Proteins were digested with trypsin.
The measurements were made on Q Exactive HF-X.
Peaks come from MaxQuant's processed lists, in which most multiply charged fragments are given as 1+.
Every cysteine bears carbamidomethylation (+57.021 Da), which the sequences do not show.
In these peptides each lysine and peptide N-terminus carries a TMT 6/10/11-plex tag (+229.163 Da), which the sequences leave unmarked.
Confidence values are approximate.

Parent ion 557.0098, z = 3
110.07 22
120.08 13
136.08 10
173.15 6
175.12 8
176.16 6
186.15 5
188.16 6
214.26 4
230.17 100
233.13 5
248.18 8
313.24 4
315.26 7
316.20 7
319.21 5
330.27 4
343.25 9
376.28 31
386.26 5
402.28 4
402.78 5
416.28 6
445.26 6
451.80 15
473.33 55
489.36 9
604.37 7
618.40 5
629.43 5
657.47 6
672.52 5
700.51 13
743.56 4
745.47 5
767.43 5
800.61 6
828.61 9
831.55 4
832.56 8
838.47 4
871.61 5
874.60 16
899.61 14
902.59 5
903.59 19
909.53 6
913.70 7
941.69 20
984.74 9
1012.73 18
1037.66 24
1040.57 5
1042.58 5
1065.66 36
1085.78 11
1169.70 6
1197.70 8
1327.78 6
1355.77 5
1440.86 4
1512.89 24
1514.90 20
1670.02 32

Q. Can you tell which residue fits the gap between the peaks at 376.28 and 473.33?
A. The residue mass of proline (P) is 97.05, which matches the gap of 97.05.

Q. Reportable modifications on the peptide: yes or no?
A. No modifications to list.

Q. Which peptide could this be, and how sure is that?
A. LKMAYMPK
Probability correct: 99%

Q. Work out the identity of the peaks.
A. {"230.17": "whole tag", "473.33": "y2", "1065.66": "b5", "376.28": "y1", "1037.66": "a5", "874.60": "a4", "451.80": "b4²⁺", "700.51": "b2", "136.08": "immonium Y", "343.25": "b1", "315.26": "a1", "604.37": "y3", "416.28": "b3²⁺", "672.52": "a2", "902.59": "b4", "767.43": "y4", "838.47": "y5", "831.55": "b3"}

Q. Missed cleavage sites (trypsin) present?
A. Missed cleavage count: 1; located after K2.